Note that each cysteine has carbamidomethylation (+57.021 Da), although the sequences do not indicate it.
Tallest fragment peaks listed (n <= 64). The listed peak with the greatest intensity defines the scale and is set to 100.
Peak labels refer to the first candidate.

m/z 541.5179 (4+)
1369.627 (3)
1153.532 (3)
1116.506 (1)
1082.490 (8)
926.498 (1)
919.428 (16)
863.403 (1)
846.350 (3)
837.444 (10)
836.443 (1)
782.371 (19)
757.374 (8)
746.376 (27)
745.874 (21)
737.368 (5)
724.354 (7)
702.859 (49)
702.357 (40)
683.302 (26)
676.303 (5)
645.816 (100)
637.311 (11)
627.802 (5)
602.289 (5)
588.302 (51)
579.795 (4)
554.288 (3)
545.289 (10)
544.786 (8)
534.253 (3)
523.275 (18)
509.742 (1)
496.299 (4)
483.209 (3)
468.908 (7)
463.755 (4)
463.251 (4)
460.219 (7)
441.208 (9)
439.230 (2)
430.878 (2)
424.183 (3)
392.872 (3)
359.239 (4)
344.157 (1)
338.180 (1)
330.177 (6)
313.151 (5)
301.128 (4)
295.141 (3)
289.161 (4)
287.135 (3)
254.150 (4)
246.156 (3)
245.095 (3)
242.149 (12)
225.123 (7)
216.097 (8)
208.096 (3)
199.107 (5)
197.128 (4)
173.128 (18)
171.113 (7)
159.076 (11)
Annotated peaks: y5 (683.302); y6 (782.371); y4 (523.275); y7 (919.428); b2 (242.149); internal QPTN (441.208); y8 (1082.490); b2-NH3 (225.123); y7 2+ (460.219); y11-NH3 2+ (676.303); internal PTN (313.151); y2 (289.161); y9 (1153.532); b5 (554.288); internal PTN-H2O (295.141); internal NTA (287.135); internal TNQ (344.157)
Best match: LQPTNQINTAYHVCPHNR
Probability correct: 0.99
Mods: only the fixed ones | Intensity explained: 23% | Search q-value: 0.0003 | Protein match: Vitamin K-dependent protein Z (LOC106574654, A0A1S3MTM4) | Position in protein: 220-237 | Organism: Salmo salar | Measured neutral mass: 2162.042 Da

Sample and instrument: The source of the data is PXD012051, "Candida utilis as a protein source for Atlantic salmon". Species of origin: Salmo salar. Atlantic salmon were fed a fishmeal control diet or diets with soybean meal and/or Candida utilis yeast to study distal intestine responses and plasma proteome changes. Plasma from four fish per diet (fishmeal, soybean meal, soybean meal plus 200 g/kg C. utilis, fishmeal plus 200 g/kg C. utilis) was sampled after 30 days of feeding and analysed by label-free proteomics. Digested with trypsin. Recorded on Q Exactive.